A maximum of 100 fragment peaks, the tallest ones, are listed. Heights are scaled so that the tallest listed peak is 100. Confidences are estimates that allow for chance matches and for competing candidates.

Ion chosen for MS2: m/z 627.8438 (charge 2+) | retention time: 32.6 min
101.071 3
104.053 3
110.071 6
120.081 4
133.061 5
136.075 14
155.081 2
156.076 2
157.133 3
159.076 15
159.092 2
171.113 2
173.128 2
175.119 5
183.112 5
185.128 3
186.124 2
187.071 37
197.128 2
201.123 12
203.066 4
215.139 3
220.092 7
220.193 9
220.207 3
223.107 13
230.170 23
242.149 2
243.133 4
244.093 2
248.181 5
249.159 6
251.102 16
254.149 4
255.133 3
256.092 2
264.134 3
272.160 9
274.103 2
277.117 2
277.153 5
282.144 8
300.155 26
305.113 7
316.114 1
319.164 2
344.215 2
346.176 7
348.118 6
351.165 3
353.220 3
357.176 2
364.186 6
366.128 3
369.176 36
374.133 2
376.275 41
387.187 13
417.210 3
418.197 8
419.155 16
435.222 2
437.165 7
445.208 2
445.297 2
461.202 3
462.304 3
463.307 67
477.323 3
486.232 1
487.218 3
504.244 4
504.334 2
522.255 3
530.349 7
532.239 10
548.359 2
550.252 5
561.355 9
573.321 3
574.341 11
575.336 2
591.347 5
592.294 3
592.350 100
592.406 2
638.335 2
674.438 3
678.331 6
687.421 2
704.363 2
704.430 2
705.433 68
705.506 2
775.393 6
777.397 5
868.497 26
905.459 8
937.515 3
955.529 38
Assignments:
imm Y: 136.075
int(AI-CO): 157.133
a2: 159.076
int(IS-CO): 173.128
int(IS-H2O): 183.112
int(AI): 185.128
b2: 187.071
int(IS): 201.123
int(IE-CO): 215.139
int(SY-CO): 223.107
tag ion: 230.170
int(IE): 243.133
int(YI-CO): 249.159
int(SY): 251.102
a3: 272.160
int(YI): 277.153
b3-H2O: 282.144
b3: 300.155
y4-H2O++: 344.215
int(ISY-H2O): 346.176
y4++: 353.220
int(ISY): 364.186
b4-H2O: 369.176
y1: 376.275
b4: 387.187
int(AISY): 435.222
y2-H2O: 445.297
y2: 463.307
a5: 522.255
b5-H2O: 532.239
b5: 550.252
y3-H2O: 574.341
y3: 592.350
y4-H2O: 687.421
y4: 705.433
y5: 868.497
y6-H2O: 937.515
y6: 955.529
Candidate: DAISYIESK[+229.1629] (prob. 0.99)
Modifications: a TMT 6/10/11-plex tag on K9 | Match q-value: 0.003 | Species: Oceanidesulfovibrio marinus | Neutral mass: 1253.673 Da | Residues whose order the peaks leave open: D1-A2

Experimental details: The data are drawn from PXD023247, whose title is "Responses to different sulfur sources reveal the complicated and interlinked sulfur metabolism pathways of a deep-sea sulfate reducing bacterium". This one is from Oceanidesulfovibrio marinus. Experimental condition: run type: fraction series; strain: CS1; material: cells. Digestion protease: trypsin. The spectra come from Q Exactive Plus, and fragmentation was by HCD.